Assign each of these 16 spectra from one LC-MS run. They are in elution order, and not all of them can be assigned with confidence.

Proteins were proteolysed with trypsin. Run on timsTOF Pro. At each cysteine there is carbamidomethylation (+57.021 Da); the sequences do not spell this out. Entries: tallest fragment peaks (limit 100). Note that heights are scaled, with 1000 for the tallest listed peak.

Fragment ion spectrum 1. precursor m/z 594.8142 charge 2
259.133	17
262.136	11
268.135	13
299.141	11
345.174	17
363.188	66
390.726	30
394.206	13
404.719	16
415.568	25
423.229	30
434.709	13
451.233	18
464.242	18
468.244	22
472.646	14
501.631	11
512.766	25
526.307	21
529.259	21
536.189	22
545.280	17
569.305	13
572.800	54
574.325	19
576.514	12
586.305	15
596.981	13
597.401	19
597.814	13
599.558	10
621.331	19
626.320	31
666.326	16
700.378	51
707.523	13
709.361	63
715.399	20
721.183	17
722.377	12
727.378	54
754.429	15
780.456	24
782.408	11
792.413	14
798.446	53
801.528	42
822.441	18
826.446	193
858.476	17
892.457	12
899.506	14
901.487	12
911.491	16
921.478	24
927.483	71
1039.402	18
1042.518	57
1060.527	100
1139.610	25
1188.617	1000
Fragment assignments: none
Best candidate: no peptide assigned

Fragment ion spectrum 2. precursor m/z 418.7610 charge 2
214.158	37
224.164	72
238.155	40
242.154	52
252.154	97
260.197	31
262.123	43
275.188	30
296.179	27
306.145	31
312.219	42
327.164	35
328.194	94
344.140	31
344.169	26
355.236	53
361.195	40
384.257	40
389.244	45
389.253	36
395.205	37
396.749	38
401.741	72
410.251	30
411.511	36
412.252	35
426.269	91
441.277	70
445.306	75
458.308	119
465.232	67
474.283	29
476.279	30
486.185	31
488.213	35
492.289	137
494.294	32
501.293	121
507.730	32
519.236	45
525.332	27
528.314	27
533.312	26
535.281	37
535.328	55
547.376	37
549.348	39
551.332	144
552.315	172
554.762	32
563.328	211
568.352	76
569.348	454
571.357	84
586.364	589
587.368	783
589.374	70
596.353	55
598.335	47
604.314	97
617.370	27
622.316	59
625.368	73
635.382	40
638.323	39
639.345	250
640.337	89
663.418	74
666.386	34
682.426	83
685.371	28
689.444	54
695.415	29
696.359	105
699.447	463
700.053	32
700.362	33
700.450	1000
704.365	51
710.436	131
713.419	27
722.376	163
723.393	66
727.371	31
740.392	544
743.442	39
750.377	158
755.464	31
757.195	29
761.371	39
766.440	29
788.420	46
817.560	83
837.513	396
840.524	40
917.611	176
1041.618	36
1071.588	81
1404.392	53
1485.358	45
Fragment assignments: none
Best candidate: no confident match

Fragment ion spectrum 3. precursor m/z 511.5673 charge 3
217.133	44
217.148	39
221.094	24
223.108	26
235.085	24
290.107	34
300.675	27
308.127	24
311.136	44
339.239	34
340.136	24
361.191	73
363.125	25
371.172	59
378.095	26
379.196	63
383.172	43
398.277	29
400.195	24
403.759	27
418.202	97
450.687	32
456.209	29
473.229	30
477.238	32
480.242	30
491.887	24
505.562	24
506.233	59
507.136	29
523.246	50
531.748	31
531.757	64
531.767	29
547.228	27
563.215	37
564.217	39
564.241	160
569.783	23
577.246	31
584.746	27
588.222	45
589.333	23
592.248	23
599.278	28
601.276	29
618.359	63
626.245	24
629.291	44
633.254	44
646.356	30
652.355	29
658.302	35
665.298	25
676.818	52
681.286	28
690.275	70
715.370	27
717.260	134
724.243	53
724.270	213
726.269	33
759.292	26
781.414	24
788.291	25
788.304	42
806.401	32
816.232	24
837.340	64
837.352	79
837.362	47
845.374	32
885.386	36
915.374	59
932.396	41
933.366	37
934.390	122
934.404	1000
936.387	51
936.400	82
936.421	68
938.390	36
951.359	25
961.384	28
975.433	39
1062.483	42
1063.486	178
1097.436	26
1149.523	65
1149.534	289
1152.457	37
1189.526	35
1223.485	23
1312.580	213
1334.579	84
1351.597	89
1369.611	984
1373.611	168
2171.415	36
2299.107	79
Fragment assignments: none
Best candidate: no confident match

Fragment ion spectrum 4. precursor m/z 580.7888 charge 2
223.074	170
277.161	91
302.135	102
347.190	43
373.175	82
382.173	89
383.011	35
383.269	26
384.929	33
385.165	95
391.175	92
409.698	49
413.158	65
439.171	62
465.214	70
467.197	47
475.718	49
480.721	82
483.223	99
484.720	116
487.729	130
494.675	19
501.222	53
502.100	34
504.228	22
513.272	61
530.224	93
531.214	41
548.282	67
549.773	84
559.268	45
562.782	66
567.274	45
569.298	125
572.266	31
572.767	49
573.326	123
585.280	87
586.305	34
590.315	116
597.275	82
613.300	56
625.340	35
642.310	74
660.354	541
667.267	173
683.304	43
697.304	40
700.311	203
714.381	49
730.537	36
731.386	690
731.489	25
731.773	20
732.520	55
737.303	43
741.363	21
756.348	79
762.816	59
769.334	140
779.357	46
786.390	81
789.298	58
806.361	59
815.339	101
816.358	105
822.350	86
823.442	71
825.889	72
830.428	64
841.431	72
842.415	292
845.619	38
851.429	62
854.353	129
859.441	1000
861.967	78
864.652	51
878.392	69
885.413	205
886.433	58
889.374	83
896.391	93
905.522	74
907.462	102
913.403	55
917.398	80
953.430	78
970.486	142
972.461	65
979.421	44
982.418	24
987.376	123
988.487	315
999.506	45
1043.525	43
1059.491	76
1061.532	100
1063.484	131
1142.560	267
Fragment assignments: none
Best candidate: unassigned

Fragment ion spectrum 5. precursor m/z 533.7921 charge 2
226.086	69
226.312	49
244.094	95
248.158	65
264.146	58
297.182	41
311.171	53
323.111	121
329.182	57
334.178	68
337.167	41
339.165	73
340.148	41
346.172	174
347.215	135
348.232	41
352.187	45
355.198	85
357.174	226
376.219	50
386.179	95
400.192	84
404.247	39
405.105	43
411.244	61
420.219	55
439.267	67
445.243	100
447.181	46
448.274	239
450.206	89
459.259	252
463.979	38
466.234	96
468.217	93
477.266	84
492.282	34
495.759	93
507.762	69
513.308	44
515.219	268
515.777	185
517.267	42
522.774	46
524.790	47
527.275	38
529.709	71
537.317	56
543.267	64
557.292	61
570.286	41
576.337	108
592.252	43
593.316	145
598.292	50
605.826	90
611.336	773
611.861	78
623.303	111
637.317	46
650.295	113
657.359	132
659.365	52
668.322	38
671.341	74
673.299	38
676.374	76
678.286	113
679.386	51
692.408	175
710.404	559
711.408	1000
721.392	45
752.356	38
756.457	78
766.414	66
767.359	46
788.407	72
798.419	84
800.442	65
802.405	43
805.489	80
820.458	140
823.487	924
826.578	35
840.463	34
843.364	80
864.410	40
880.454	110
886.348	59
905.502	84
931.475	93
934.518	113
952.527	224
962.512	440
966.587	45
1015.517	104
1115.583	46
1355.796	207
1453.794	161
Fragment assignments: none
Best candidate: unidentified

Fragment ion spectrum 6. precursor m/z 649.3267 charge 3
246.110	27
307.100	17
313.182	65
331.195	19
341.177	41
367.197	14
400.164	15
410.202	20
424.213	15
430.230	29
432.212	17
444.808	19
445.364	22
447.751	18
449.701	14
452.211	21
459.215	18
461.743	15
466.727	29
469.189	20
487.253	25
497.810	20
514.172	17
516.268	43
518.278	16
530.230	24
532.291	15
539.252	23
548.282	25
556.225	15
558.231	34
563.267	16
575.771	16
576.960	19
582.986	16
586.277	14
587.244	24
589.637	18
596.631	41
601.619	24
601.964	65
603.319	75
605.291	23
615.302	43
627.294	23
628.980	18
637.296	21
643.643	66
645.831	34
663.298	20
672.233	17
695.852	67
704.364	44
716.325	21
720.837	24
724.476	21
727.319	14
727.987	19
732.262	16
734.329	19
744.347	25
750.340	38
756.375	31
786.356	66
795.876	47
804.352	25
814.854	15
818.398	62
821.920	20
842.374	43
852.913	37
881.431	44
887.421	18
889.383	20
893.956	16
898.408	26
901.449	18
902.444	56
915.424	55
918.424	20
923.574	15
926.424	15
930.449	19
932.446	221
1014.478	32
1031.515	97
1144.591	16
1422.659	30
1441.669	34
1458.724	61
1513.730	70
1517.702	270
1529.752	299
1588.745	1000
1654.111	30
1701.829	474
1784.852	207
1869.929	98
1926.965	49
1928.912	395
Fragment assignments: none
Best candidate: unidentified

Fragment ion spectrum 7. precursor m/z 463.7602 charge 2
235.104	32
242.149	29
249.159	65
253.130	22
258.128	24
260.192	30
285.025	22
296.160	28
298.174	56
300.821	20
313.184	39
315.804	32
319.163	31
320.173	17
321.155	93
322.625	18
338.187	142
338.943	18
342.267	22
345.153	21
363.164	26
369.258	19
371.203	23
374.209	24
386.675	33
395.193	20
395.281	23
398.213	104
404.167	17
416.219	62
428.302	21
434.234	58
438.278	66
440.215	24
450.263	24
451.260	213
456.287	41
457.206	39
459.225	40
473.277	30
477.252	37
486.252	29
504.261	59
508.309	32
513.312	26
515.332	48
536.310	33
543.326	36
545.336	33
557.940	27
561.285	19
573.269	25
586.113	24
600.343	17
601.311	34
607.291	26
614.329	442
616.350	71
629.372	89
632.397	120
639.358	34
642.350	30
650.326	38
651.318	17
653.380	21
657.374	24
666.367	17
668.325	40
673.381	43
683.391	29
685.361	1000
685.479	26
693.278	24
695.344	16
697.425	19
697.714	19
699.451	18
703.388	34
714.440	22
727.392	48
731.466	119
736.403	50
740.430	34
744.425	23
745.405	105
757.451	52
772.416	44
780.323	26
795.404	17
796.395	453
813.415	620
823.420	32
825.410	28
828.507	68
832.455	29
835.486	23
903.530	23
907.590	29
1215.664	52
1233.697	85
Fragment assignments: 235.104 = internal AY; 242.149 = b2; 296.160 = b3-NH3; 313.184 = b3; 321.155 = y2-NH3; 338.187 = y2; 363.164 = internal QAY; 434.234 = y3-NH3; 440.215 = internal YLY; 451.260 = y3; 459.225 = b4-NH3; 614.329 = y4; 668.325 = y5-NH3; 685.361 = y5; 796.395 = y6-NH3; 813.415 = y6
Best candidate: LQAYLYR - 80%

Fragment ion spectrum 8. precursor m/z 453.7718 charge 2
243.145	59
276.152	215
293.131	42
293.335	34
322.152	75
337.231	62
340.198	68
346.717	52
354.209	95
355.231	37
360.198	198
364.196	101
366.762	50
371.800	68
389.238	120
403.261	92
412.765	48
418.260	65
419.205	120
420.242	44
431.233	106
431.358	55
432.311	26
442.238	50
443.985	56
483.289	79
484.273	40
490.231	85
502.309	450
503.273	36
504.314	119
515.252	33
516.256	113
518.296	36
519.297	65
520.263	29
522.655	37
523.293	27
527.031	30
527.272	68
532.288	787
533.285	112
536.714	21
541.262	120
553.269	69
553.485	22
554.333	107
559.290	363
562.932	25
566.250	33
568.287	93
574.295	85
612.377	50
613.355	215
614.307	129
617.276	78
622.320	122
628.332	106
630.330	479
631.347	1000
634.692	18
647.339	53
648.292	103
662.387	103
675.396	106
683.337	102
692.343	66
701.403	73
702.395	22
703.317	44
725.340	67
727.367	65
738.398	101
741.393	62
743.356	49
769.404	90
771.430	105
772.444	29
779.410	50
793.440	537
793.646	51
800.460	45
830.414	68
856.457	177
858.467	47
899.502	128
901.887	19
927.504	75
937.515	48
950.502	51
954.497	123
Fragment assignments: none
Best candidate: unassigned

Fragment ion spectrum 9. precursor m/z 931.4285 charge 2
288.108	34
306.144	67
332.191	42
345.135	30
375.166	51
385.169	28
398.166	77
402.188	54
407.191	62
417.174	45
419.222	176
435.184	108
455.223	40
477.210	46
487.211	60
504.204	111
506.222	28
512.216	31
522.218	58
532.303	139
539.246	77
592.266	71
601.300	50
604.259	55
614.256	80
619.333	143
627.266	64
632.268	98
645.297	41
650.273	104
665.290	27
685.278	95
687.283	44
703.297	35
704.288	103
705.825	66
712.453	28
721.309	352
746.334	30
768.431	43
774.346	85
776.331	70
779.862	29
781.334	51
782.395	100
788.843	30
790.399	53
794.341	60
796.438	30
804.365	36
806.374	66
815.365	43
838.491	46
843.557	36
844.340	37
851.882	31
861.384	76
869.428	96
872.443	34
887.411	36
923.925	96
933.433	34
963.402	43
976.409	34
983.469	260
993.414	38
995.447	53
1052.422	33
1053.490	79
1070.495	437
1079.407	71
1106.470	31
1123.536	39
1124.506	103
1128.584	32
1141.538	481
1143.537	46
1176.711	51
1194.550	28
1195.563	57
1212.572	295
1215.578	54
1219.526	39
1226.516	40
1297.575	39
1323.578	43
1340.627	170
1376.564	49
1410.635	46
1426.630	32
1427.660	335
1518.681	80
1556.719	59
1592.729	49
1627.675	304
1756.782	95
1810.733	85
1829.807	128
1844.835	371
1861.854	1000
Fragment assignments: none
Best candidate: unidentified

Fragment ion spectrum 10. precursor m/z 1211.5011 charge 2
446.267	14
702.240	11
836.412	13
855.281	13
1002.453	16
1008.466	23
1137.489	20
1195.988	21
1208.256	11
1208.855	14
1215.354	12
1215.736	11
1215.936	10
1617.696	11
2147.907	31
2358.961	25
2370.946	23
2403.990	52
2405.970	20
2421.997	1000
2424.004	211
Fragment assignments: none
Best candidate: none found

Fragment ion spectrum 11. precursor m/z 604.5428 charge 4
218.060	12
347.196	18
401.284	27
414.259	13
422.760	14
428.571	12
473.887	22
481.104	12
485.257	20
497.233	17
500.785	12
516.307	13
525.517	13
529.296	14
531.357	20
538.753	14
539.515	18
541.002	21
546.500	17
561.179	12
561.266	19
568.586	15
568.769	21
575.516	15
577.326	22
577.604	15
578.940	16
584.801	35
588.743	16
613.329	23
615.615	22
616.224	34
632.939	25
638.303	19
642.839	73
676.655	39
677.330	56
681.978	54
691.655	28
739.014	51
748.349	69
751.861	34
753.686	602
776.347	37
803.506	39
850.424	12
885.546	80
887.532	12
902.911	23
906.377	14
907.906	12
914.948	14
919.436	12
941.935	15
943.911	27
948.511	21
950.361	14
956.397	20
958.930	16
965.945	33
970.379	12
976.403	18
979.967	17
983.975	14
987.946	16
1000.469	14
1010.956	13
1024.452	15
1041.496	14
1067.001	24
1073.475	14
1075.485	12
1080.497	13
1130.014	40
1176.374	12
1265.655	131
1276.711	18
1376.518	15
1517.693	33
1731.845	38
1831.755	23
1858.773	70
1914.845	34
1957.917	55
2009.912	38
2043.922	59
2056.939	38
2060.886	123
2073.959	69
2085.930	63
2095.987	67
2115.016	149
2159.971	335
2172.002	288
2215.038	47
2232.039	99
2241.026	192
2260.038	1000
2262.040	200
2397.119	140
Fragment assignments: none
Best candidate: no peptide assigned

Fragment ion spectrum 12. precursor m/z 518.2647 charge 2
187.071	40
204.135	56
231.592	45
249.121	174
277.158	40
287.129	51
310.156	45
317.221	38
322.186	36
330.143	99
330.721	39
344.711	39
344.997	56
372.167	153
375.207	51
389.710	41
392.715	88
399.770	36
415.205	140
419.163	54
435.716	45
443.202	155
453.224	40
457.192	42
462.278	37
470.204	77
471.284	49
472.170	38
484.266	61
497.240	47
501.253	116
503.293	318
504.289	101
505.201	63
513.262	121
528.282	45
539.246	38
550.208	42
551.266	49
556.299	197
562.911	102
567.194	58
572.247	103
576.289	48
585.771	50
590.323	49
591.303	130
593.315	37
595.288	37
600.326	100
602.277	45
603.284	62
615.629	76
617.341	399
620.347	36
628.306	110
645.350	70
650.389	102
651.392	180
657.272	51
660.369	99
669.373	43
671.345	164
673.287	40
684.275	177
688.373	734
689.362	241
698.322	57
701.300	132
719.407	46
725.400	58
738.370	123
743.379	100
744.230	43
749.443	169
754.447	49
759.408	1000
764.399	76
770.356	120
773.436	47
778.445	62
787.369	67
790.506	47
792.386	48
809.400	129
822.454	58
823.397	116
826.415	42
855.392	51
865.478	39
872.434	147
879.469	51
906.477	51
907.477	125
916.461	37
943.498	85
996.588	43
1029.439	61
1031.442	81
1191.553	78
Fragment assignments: 204.135 = y2; 249.121 = a2; 317.221 = y3; 330.143 = b3-H2O; 372.167 = internal ANW; 443.202 = internal AANW; 503.293 = y4; 617.341 = y5; 671.345 = y6-NH3; 688.373 = y6; 701.300 = b6-H2O; 759.408 = y7; 906.477 = y8
Best candidate: EFAANWLGK - 99%
PTMs: none
Calculated mass: 1034.5185 Da
Matched intensity: 36%
Order taken from the database: G8-K9

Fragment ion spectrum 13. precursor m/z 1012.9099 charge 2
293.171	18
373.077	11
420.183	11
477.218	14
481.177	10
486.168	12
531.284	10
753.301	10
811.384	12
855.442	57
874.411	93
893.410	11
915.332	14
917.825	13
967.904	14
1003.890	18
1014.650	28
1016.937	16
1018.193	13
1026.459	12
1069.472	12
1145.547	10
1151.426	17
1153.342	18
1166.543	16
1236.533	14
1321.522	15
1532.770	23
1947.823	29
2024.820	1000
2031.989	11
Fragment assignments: none
Best candidate: unknown

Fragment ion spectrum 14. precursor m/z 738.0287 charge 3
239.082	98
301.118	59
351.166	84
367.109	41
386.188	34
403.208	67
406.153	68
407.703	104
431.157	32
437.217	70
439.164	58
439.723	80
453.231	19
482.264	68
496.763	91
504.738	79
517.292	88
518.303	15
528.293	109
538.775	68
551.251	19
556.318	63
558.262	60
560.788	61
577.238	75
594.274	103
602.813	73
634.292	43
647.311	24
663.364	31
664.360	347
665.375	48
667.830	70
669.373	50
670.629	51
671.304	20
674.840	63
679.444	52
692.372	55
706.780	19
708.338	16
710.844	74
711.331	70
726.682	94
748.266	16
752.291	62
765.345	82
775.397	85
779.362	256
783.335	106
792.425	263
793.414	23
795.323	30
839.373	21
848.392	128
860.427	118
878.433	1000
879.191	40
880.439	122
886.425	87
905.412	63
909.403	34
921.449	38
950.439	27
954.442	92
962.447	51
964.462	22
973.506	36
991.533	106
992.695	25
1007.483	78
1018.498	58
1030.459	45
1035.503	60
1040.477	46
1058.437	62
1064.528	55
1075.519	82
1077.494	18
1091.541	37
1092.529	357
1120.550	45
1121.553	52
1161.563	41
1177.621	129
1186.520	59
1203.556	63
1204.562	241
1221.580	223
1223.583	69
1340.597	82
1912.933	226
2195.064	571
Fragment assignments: 439.723 = y8(2+); 560.788 = y10(2+); 674.840 = y12(2+); 860.427 = y8-H2O; 878.433 = y8; 1007.483 = y9; 1064.528 = a9; 1092.529 = b9
Best candidate: INFFVDQEVLESSSIEDIK - 60%
Probable co-eluting peptide: LGEHNIDVLEGNEQFINAAK (3+), giving 551.251 = b5; 779.362 = b7; 1091.541 = y10; 1120.550 = b10

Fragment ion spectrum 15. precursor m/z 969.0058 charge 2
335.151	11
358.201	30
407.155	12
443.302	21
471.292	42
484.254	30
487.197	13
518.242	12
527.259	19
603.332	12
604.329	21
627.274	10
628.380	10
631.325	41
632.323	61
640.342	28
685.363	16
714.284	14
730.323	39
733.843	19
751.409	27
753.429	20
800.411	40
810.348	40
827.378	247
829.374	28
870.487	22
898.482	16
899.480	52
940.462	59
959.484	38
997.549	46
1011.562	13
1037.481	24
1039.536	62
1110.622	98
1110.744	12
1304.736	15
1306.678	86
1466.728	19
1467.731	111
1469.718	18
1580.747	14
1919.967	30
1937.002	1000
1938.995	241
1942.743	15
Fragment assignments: 627.274 = b5; 810.348 = b7-NH3; 827.378 = b7; 940.462 = b8; 997.549 = y8; 1110.622 = y9; 1937.002 = parent
Best candidate: EEPDRTVIYTGYLPRK - 60%

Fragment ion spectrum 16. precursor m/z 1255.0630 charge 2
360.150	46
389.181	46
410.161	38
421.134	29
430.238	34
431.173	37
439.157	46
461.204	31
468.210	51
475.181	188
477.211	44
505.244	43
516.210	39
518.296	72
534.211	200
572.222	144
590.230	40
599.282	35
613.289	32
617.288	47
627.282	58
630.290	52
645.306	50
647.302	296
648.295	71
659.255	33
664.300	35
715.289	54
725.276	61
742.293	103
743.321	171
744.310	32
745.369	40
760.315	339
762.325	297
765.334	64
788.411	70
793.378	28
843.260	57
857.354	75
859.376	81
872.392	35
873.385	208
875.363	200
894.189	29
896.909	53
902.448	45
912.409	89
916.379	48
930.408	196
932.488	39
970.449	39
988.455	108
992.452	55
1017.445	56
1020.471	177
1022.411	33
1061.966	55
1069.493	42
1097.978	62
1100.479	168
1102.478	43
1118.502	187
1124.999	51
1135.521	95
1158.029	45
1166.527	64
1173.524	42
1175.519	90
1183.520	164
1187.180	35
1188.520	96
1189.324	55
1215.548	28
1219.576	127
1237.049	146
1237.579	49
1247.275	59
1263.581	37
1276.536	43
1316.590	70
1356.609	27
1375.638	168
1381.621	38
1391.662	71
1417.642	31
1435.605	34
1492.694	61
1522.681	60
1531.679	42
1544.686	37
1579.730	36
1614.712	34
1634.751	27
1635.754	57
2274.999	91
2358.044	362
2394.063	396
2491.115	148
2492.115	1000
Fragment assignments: none
Best candidate: unknown